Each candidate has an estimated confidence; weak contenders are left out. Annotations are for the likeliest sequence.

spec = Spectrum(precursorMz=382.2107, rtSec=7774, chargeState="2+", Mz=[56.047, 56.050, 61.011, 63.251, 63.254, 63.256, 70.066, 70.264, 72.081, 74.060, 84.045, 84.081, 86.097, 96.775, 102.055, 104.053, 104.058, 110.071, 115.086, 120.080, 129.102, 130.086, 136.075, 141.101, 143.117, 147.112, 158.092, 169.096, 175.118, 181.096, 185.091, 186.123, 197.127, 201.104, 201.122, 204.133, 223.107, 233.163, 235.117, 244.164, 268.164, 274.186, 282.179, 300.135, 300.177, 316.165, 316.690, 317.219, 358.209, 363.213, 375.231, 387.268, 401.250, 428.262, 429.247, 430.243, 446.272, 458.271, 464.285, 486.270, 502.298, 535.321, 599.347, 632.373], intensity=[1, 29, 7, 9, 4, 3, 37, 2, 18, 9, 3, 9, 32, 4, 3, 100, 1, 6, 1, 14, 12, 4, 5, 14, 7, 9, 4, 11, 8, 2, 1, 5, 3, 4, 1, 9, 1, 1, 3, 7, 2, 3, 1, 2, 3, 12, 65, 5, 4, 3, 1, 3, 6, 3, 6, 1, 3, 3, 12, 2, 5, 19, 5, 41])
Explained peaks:
mz,ion
104.053,immonium M
316.690,y6 2+
632.373,y6
70.066,immonium P
86.097,immonium L/I
535.321,y5
120.080,immonium F
141.101,internal PA-CO
464.285,y4
316.165,internal PAF
129.102,y1-H2O
169.096,internal PA
147.112,y1
204.133,y2
84.081,immonium K-NH3
429.247,internal PAFL
317.219,y3
186.123,y2-H2O
201.104,a2
130.086,y1-NH3
446.272,y4-H2O
486.270,internal PAFLG
268.164,y5 2+
300.135,b3
Match: MPAFLGK, probability 99%
Modified residues: none; Calculated monoisotopic mass: 762.4098 Da; Error: -3.9 ppm; Explained intensity: 69%; Backbone bonds with an ion: 6 of 6

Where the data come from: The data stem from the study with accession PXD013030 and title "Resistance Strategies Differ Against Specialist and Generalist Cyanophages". Conditions of this sample: organism: Synechococcus; treatment: cyanophage infection. The enzyme used for digestion was trypsin. Instrument: Q Exactive (fragmentation by HCD).